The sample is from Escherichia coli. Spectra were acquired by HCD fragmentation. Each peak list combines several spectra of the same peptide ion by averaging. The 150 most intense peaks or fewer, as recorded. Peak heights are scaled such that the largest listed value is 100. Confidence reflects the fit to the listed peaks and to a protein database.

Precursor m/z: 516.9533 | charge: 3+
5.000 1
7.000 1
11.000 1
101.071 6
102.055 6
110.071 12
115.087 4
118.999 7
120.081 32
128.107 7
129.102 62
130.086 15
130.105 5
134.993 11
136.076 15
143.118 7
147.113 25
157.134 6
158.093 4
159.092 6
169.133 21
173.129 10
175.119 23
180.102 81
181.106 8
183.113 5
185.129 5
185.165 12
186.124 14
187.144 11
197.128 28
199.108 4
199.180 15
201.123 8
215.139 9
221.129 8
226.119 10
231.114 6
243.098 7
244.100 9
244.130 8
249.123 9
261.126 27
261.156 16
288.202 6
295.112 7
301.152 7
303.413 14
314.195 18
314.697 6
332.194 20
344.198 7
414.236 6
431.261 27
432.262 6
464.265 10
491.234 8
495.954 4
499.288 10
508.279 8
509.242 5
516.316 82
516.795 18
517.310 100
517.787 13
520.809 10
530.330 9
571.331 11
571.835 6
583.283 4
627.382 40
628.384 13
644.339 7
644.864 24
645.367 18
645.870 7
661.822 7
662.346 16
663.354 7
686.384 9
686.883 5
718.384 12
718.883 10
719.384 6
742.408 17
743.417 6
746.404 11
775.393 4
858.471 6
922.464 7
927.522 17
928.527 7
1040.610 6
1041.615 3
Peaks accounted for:
  147.113 y1
  261.156 y2
  332.194 y3
  431.261 y4
  530.330 y5
  627.382 y6
  314.195 y6^2+
  742.408 y7
  927.522 y9
  464.265 y9^2+
  1040.610 y10
  520.809 y10^2+
  571.331 y11^2+
  718.384 y13^2+
  261.126 b2
  509.242 b4
  922.464 b8
  129.102 y1-H2O
  130.086 y1-NH3
  244.130 y2-NH3
  414.236 y4-NH3
  686.384 y13-CH4SO^2+
  197.128 b2-CH4SO
  344.198 b3-CH4SO
  491.234 b4-H2O
  858.471 b8-CH4SO
  301.152 internal-GKD
  120.081 immonium F
  130.105 y1-H2O iso1
  314.697 y6^2+ iso1
  432.262 y4 iso1
  571.835 y11^2+ iso1
  628.384 y6 iso1
  686.883 y13-CH4SO^2+ iso1
  718.883 y13^2+ iso1
  719.384 y13^2+ iso2
  743.417 y7 iso1
  928.527 y9 iso1
  1041.615 y10 iso1
Interpretation: LM[+15.9949]FTIGKDPVVANK, probability 0.99
Monoisotopic mass: 1547.8382 Da; Intensity explained: 42%; Organism: Escherichia coli; Order not shown by the fragments: G6-K7